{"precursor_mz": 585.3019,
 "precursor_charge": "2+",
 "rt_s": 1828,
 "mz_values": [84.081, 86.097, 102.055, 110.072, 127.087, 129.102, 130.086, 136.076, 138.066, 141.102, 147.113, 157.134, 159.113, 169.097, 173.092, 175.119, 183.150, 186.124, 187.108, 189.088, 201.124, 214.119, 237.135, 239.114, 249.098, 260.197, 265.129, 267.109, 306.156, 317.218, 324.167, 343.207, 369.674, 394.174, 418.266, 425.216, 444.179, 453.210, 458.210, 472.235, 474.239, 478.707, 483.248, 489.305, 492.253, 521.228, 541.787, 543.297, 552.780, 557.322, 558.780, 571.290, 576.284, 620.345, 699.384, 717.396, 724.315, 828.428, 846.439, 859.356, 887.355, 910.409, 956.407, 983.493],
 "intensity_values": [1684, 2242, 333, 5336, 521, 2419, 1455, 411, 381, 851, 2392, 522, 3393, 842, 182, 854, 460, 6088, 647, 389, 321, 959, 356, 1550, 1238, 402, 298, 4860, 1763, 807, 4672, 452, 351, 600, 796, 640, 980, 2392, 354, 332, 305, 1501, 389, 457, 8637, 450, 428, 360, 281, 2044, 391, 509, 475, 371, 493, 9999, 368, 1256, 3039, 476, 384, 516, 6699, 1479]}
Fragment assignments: 147.113 = y1 +K | 260.197 = y2 +L | 317.218 = y3 +G | 418.266 = y4 +T | 489.305 = y5 +A | 620.345 = y6 +M | 717.396 = y7 +P | 846.439 = y8 +E | 983.493 = y9 +H | 492.253 = y9++ | 541.787 = y10++ +V | 187.108 = b2 +SV | 324.167 = b3 +H | 453.210 = b4 +E | 910.409 = b9 | 129.102 = y1-H2O | 130.086 = y1-NH3 | 699.384 = y7-H2O | 828.428 = y8-H2O | 483.248 = y9-H2O++ | 169.097 = b2-H2O | 306.156 = b3-H2O | 159.113 = a2 | 425.216 = a4 | 173.092 = AT internal | 237.135 = VH internal | 239.114 = HE-CO internal | 249.098 = HE-H2O internal | 267.109 = HE internal | 458.210 = PMATG internal | 571.290 = PMATGL internal | 84.081 = immonium K-NH3 | 86.097 = immonium L/I | 102.055 = immonium E | 110.072 = immonium H
Top candidate: SVHEPMATGLK [0.99]
Modifications: none
Formula: C50H84N14O16S
Monoisotopic mass: 1168.5910 Da
Intensity explained: 71%
Cleavages seen: 10 of 10
Precursor neutral mass: 1168.589 Da
Residues whose order the peaks leave open: none

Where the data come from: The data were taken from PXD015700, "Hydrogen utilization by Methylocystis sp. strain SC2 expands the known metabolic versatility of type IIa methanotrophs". The sample comes from Methylocystis hydrogenophila. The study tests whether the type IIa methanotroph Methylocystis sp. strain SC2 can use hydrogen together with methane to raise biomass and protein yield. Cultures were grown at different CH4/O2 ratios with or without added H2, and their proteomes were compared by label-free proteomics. The sample: strain: SC2; material: cells. The digesting enzyme was trypsin. Acquired on Q Exactive.